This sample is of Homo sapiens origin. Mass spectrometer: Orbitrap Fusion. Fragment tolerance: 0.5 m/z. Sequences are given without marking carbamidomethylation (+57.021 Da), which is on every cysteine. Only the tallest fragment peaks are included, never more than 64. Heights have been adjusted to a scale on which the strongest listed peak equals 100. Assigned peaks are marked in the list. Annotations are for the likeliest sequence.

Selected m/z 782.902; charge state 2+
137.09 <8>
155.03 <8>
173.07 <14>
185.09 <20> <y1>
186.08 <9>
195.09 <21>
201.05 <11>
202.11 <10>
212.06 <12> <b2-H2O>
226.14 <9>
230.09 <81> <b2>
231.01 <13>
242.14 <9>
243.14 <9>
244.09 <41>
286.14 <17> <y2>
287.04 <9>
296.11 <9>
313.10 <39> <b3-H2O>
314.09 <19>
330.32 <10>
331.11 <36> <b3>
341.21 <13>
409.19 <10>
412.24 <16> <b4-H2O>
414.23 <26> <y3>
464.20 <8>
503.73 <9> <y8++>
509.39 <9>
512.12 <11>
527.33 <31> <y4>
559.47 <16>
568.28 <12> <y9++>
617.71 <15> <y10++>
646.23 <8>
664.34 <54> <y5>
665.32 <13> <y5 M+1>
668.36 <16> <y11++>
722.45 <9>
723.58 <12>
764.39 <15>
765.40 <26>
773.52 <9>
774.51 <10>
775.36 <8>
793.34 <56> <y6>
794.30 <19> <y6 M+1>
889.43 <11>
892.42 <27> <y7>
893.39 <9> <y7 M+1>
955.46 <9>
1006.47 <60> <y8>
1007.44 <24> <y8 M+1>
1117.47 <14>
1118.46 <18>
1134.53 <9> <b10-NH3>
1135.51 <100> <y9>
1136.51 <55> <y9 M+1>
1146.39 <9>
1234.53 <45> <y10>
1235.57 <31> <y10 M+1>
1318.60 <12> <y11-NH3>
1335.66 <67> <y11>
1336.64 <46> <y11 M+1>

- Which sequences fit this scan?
  TQTVENVEHLQTR[Label:13C(6)15N(4)]
Confidence: almost certain, 99%
Other possibilities: none close

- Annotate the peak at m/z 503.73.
  The peak at m/z 503.73 is assigned to y8++, which represents the last 8 residues (NVEHLQTR), charge 2+.